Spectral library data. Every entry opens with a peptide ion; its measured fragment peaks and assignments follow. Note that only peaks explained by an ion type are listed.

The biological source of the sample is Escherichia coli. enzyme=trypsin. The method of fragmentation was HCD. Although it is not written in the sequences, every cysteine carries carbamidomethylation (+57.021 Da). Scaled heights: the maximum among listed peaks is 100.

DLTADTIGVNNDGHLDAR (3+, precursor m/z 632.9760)
{175.119, 30.67} y1
{201.123, 100.00} a2
{229.118, 32.60} b2
{246.156, 53.86} y2
{312.154, 23.75} b3-H2O
{330.165, 21.11} b3
{361.182, 9.79} y3
{383.193, 9.54} b4-H2O
{474.264, 14.90} y4
{506.231, 17.81} y9^2
{575.765, 14.42} y11-NH3^2
{584.274, 47.25} y11^2
{611.333, 10.79} y5
{640.820, 15.10} y12^2
{668.344, 25.82} y6
{691.336, 10.60} y13^2
{748.854, 12.72} y14^2
{783.372, 11.54} y7
{817.378, 9.60} b16-H2O^2
{897.423, 18.68} y8
{1011.461, 37.22} y9
{1167.550, 48.53} y11
Reliability: 0.99